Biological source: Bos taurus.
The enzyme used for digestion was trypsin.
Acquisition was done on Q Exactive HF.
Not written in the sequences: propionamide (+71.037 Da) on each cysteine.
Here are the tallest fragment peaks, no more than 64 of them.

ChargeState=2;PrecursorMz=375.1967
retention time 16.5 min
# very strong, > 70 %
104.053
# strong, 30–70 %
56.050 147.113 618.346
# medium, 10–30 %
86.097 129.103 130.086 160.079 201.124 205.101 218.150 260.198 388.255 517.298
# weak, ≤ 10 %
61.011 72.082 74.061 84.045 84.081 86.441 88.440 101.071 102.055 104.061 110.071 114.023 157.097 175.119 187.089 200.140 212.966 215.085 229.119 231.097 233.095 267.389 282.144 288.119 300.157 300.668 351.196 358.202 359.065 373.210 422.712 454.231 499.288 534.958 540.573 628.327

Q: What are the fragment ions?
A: y1 +K (147.11), y2 +A (218.15), y4 +GL (388.26), y5 +E (517.30), y6 +T (618.35), b2 +MT (233.10), y1-H2O (129.10), y1-NH3 (130.09), y2-H2O (200.14), y2-NH3 (201.12), y5-H2O (499.29), y6-H2O++ (300.67), b2-H2O (215.09), a2 (205.10), int(TE) (231.10), int(EGL-H2O) (282.14), int(TEG) (288.12), int(EGL) (300.16), imm. T (74.06), imm. E-H2O (84.05), imm. K-NH3 (84.08), imm. L/I (86.10), imm. E (102.06), imm. M (104.05)

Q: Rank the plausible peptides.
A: MTEGLAK (99%)

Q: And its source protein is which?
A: Allergen Bos d 2 (Q28133), residues 129 to 135; number of other genes with the same peptide: 1.

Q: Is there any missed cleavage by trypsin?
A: Zero.